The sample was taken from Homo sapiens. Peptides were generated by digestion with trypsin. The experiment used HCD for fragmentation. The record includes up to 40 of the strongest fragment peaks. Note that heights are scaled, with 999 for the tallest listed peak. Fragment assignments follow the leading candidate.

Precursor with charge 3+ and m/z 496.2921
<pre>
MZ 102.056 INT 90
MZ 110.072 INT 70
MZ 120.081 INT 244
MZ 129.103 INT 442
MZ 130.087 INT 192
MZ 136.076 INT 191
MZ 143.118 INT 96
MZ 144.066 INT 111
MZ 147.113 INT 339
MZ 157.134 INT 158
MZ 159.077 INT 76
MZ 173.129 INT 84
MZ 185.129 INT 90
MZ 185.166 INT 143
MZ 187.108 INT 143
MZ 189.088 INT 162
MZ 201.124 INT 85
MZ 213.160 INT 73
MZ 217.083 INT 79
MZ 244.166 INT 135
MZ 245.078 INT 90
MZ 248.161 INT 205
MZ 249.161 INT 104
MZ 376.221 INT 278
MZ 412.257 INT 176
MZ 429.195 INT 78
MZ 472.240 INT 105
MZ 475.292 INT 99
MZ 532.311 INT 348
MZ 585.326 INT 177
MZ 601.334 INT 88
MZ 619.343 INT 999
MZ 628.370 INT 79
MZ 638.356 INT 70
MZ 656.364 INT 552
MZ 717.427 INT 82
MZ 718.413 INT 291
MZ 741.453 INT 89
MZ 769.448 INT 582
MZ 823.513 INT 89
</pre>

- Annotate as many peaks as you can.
  147.113 → y1
248.161 → y2
376.221 → y4
475.292 → y5
532.311 → y6
619.343 → y7
718.413 → y8
472.240 → b4
585.326 → b5
656.364 → b6
769.448 → b7
129.103 → y1-H2O
130.087 → y1-NH3
601.334 → y7-H2O
638.356 → b6-H2O
628.370 → a6
741.453 → a7
157.134 → internal LA-CO
185.129 → internal LA
185.166 → internal LV-CO
187.108 → internal VS
213.160 → internal LV
217.083 → internal ED-CO
245.078 → internal ED
102.056 → imm. E

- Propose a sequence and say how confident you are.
  KVEDLALVSGVGATK - almost certain